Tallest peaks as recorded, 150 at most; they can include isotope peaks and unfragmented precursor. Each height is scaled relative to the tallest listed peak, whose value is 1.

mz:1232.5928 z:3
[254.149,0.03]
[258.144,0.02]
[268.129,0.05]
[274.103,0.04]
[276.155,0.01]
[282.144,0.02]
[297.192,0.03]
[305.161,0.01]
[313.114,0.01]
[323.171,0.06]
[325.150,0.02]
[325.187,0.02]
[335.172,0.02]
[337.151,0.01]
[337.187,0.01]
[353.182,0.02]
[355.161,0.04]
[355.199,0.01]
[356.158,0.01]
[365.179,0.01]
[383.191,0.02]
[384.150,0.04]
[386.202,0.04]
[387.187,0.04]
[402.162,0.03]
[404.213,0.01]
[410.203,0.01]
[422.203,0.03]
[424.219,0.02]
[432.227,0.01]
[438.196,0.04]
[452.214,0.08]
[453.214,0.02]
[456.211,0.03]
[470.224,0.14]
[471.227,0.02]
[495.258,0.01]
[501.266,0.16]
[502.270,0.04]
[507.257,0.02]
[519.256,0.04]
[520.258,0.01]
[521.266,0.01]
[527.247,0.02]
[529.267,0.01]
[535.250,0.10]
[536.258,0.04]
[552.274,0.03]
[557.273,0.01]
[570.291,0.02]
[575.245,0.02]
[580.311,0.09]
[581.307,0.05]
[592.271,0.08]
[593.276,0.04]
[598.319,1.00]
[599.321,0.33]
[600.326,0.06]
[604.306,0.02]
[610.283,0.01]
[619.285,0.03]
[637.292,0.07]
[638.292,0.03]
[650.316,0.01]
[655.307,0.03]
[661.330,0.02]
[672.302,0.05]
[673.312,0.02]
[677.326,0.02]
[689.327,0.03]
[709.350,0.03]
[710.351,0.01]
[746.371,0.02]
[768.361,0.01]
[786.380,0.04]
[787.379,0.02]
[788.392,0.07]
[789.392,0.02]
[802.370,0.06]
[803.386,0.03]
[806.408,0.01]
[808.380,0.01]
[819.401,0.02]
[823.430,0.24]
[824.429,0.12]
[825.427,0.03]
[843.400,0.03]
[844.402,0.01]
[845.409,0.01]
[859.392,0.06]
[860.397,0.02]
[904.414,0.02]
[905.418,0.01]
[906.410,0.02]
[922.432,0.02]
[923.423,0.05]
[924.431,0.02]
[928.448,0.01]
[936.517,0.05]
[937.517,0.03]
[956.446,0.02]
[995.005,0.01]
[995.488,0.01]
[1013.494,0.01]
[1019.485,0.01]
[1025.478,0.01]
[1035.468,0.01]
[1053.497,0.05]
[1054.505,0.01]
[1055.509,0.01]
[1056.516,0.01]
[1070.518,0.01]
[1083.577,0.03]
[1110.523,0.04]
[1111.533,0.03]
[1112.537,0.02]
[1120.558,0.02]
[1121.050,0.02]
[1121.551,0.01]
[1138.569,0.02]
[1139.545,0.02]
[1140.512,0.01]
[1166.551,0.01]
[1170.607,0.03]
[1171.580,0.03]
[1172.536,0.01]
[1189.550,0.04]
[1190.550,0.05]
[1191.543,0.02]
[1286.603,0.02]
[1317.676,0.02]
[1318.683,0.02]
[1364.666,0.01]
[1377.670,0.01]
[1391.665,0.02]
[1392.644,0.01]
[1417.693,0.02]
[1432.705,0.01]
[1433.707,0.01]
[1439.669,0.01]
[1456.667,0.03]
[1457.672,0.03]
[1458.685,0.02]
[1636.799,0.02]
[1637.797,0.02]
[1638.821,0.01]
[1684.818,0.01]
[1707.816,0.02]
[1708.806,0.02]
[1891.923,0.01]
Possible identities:
1) TGDAGPVGPP(ox)GPP(ox)GPP(ox)GPPGPPSAGFDFSFLPQPPQEK: 35%
2) something unlisted: 65%
Identified fragments:
276.155	y2
404.213	y3
501.266	y4
598.319	y5
823.430	y7
936.517	y8
1083.577	y9
1170.607	y10
1317.676	y11
1432.705	y12
1636.799	y14
1891.923	y17
995.005	y18(2+)
1120.558	y21(2+)
274.103	b3
402.162	b5
655.307	b8
922.432	b11
1019.485	b12
1189.550	b14
1286.603	b15
1456.667	b17
1707.816	b20
258.144	y2-H2O
386.202	y3-H2O
387.187	y3-NH3
580.311	y5-H2O
709.350	y6-NH3
806.408	y7-NH3
845.409	y15-H2O(2+)
1638.821	y33-H2O(2+)
384.150	b5-H2O
637.292	b8-H2O
904.414	b11-H2O
254.149	int(GPV)
268.129	int(GPP(ox))
282.144	int(PPS)
323.171	int(PQP)
325.150	int(GPP(ox)G)
325.187	int(AGPV)
337.151	int(PQE-H2O)
353.182	int(PPSA)
355.161	int(PQE)
365.179	int(PP(ox)GP)
410.203	int(PPSAG)
422.203	int(P(ox)GPPG)
438.196	int(P(ox)GPP(ox)G)
452.214	int(PPQE)
495.258	int(FSFL)
507.257	int(PGPPSA)
519.256	int(PP(ox)GPPG)
535.250	int(PP(ox)GPP(ox)G)
557.273	int(PPSAGF)
575.245	int(PSAGFD)
677.326	int(PQPPQE)
453.214	int(PPQE)+i
502.270	y4+i
520.258	int(PP(ox)GPPG)+i
536.258	int(PP(ox)GPP(ox)G)+i
599.321	y5+i
600.326	y5+2i
638.292	b8-H2O+i
710.351	y6-NH3+i
824.429	y7+i
825.427	y7+2i
905.418	b11-H2O+i
937.517	y8+i
1190.550	b14+i
1191.543	b14+2i
1318.683	y11+i
1433.707	y12+i
1457.672	b17+i
1458.685	b17+2i
1637.797	y14+i
1708.806	b20+i

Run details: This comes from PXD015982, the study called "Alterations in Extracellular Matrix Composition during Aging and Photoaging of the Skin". The sample material stems from Homo sapiens. Conditions of this sample: material: skin, inner arm (sun-protected); extract: insoluble ECM fraction (CNBr digest). enzyme=trypsin. Measured on LTQ Orbitrap Velos (HCD).